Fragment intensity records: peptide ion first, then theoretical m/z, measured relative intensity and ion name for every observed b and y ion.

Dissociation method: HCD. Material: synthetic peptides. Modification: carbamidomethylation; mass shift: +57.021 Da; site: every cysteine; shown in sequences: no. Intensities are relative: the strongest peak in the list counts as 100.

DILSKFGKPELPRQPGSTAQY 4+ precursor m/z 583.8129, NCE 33
182.08 100 y1
229.12 33 b2
297.18 1 b8^3
310.14 4 y2
342.20 9 b3
410.24 1 b11^3
429.23 5 b4
537.31 3 b14^3
557.33 2 b5
558.31 2 b10^2
569.66 4 b15^3
588.66 5 b16^3
614.85 2 b11^2
617.68 7 b17^3
635.34 1 y17^3
651.36 12 b18^3
663.38 2 b12^2
675.04 6 b19^3
704.40 4 b6
717.72 2 b20^3
761.42 2 b7
805.46 3 b14^2
853.98 3 b15^2
882.49 2 b16^2
889.51 5 b8
926.01 5 b17^2
976.53 7 b18^2
1012.05 7 b19^2

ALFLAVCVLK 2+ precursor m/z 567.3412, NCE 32
147.11 6 y1
185.13 45 b2
260.20 8 y2
332.20 36 b3
345.20 1 y6^2
359.27 6 y3
401.75 2 y7^2
445.28 3 b4
475.28 2 y8^2
516.32 2 b5
519.30 20 y4
615.39 1 b6
618.36 29 y5
689.40 100 y6
802.49 57 y7
949.55 51 y8
1062.64 1 y9

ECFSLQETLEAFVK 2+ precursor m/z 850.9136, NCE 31
147.11 23 y1
246.18 24 y2
290.08 97 b2
393.25 36 y3
437.15 17 b3
464.29 51 y4
524.18 9 b4
532.78 1 y9^2
589.33 2 y10^2
593.33 40 y5
637.27 8 b5
706.41 26 y6
765.32 4 b6
786.39 1 y13^2
807.46 58 y7
894.37 1 b7
936.50 88 y8
995.41 1 b8
1064.56 100 y9
1177.65 46 y10
1264.68 61 y11
1411.75 40 y12

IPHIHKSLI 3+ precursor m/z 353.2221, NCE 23
132.10 7 y1
245.19 2 y2
348.20 2 b3
407.24 17 b7^2
424.26 20 y7^2
460.31 3 y4
463.78 8 b8^2
472.79 100 y8^2
597.37 8 y5
710.46 11 y6
847.51 2 y7

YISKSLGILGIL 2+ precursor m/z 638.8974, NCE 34
132.10 37 y1
245.19 53 y2
277.15 44 b2
302.21 10 y3
364.19 10 b3
375.21 2 b7^2
415.29 8 y4
431.76 8 b8^2
488.30 6 b9^2
492.28 5 b4
516.81 6 b10^2
579.31 7 b5
585.40 1 y6
692.40 8 b6
749.42 38 b7
862.50 65 b8
913.61 3 y9
975.59 12 b9
1000.64 20 y10
1032.61 100 b10
1113.72 1 y11
1145.69 4 b11

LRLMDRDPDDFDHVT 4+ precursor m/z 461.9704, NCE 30
110.07 22 Imm-H
120.07 14 y1
219.13 2 y2
236.11 1 y4^2
270.19 8 b2
300.83 10 b7^3
309.65 7 y5^2
315.18 1 b5^2
356.19 7 y3
371.52 2 b9^3
383.28 11 b3
393.23 5 b6^2
450.74 89 b7^2
471.22 36 y4
488.20 1 y12^3
499.27 16 b8^2
514.32 2 b4
542.92 3 b13^3
556.78 68 b9^2
614.29 100 b10^2
618.29 10 y5
629.34 6 b5
666.28 2 y11^2
687.83 1 b11^2
733.32 8 y6
745.34 10 b12^2
813.87 1 b13^2

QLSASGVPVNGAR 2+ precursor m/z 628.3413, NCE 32
175.12 6 y1
242.15 17 b2
246.16 1 y2
303.18 3 y3
307.17 6 y6^2
329.18 6 b3
356.71 1 y7^2
417.22 5 y4
487.25 1 b5
516.29 2 y5
544.27 1 b6
613.34 100 y6
643.34 1 b7
712.41 7 y7
769.43 28 y8
839.46 1 b9
856.46 32 y9
927.50 16 y10
1014.53 58 y11
1127.62 3 y12